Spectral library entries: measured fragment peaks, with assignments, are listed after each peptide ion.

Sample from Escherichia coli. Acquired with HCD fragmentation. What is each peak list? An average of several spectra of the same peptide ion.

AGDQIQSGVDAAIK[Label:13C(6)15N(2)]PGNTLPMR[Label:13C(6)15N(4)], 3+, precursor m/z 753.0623
{90.09, 36}
{92.56, 5}
{101.07, 24} a2
{102.06, 5}
{110.07, 19}
{120.08, 22}
{129.07, 18} b2
{129.10, 23} int GV-CO
{133.06, 16}
{136.08, 22}
{137.12, 64}
{141.10, 6}
{155.08, 6} int PG
{157.10, 5} int GV
{159.09, 10}
{167.09, 9}
{169.10, 7}
{169.13, 6}
{171.11, 6}
{173.06, 7} int GD
{175.12, 9}
{181.10, 6}
{185.13, 19} y1
{187.07, 7} int DA
{197.13, 14}
{198.09, 6}
{199.11, 6}
{201.12, 6}
{226.08, 8} b3-H2O
{226.12, 5} int SGV-H2O
{244.09, 48} b3
{244.13, 5} int SGV
{258.11, 12} int DAA
{261.12, 23}
{269.12, 5} int PGN
{272.12, 6} int GVD
{301.11, 12} int GDQ
{312.15, 9}
{327.13, 5}
{327.17, 9}
{355.12, 5} b4-NH3
{355.16, 6}
{359.15, 5} int SGVD
{372.15, 16} b4
{395.19, 11}
{413.22, 14} y3
{440.21, 9}
{457.24, 6} int QIQS
{469.20, 5}
{470.19, 8}
{501.23, 6}
{516.29, 5} y9++
{526.30, 5} y4
{541.22, 7}
{798.41, 8} y7
{877.45, 5} y8-H2O
{894.47, 6}
{895.47, 100} y8
{916.42, 6}
{1031.58, 29} y9
{1144.66, 15} y10
{1215.70, 9} y11
{1286.73, 6} y12
{1401.76, 6} y13
Estimated confidence: very strong